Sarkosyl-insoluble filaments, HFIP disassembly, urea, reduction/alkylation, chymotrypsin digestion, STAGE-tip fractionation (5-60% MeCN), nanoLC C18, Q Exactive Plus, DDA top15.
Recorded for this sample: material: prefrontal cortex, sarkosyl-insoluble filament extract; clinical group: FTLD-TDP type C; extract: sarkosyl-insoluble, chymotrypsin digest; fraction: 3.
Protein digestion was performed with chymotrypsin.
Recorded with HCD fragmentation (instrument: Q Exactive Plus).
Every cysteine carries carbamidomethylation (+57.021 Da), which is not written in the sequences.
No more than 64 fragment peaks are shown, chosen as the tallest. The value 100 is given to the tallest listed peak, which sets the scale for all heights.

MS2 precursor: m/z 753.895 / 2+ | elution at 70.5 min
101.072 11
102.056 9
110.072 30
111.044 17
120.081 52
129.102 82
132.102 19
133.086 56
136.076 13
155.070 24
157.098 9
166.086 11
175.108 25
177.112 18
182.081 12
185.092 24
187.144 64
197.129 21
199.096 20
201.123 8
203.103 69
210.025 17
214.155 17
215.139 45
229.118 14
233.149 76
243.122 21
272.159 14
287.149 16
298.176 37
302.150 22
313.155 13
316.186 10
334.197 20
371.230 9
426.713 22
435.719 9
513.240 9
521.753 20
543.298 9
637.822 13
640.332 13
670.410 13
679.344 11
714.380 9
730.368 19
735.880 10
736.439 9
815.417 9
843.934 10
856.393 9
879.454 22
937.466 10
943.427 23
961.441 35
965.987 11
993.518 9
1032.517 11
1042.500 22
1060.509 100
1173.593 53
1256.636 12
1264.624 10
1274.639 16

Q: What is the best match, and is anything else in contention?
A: KLEQNTCSVITTL (prob. 99%)

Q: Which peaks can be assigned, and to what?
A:
1060.509 b9
233.149 y2
1173.593 b10
215.139 y2-18
961.441 b8
943.427 b8-18
1042.500 b9-18
334.197 y3
521.753 b9-18^2
132.102 y1
1274.639 b11
637.822 b11^2
1256.636 b11-18
679.344 b12-18^2
101.072 imm(Q)
1032.517 a9
316.186 y3-18
714.380 b6
102.056 imm(E)
371.230 b3
856.393 b7-18

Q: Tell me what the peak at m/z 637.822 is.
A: The peak at m/z 637.822 is assigned to b11^2, which represents the first 11 residues (KLEQNTCSVIT), charge 2+.

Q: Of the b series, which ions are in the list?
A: b3, b6, b8, b9, b10 and b11.

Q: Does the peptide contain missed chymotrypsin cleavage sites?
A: 1, namely after L2.

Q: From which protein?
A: WD repeat and FYVE domain-containing protein 1 (WDFY1, Q8IWB7), residues 183 to 195.